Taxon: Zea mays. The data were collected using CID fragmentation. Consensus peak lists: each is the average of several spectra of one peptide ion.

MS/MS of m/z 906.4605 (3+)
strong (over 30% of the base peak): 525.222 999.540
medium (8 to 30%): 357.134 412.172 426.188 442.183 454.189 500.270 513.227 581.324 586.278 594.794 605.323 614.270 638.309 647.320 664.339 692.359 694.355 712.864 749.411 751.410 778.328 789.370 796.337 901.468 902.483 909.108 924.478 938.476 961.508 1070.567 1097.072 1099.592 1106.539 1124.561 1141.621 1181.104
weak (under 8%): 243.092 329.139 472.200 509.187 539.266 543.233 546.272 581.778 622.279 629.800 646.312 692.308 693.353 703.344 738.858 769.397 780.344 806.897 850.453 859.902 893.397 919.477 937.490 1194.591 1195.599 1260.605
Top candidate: [Acetyl]-AENPAPSSPLVTSPDAAAPPLPAEFTK
Confidence: near certain
Elemental formula: C122H189N29O41
Share of listed intensity explained: 60%
Bond coverage: 15 of 26
Residues the ladder does not order: A1-E2, L10-V11, T12-S13, D15-A16, P20-L21, P22-K27
Labelled peaks:
243.092 b2
329.139 a3
357.134 b3
412.172 internal-ENPA
426.188 a4
454.189 b4
500.270 y9^2
525.222 b5
581.324 internal-PSSPLV
605.323 internal-PPLPAE
622.279 b6
664.339 y13^2
692.359 y6
693.353 y6 M+1
712.864 y14^2
778.328 b8-H2O
796.337 b8
806.897 y16^2
893.397 b9
902.483 y8
961.508 y19^2
999.540 y9
1070.567 y10
1097.072 y22^2
1124.561 y11-NH3
1141.621 y11
1181.104 y24^2
1195.599 y12-NH3